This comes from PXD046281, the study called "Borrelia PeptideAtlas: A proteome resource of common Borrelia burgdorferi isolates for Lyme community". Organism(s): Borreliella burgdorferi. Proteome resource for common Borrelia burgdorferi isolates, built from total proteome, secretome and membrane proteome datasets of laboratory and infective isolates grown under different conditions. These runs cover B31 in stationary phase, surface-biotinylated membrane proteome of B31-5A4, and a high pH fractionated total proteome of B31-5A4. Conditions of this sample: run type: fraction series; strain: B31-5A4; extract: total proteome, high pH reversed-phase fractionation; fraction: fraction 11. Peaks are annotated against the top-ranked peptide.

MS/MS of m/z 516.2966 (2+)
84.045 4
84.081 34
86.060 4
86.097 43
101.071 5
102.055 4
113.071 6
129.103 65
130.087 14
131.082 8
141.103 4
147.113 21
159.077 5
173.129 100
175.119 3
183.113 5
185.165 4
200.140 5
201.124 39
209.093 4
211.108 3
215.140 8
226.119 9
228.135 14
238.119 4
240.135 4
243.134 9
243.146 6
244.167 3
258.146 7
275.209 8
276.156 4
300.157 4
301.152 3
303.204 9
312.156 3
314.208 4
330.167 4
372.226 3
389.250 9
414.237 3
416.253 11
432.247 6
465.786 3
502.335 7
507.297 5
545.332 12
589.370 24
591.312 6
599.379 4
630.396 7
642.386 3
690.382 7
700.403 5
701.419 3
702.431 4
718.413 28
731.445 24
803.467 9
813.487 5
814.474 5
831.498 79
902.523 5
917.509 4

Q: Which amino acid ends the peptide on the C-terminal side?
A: The residue is lysine (K).

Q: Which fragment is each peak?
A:
84.045  imm E-H2O
84.081  imm K-NH3
86.060  a1
86.097  imm L/I
102.055  imm E
129.103  y1-H2O
130.087  y1-NH3
147.113  y1
243.146  y2-H2O
312.156  internal ISE-H2O
330.167  internal ISE
372.226  y3-NH3
389.250  y3
416.253  y7++
502.335  y4
700.403  y6-H2O
718.413  y6
813.487  y7-H2O
814.474  y7-NH3
831.498  y7

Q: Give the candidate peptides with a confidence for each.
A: [+42.0106]-ASISELKNK
Confidence: strong
Competing matches: none

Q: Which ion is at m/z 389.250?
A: m/z 389.250 is assigned as y3, that is, the last 3 residues (KNK), charge 1+.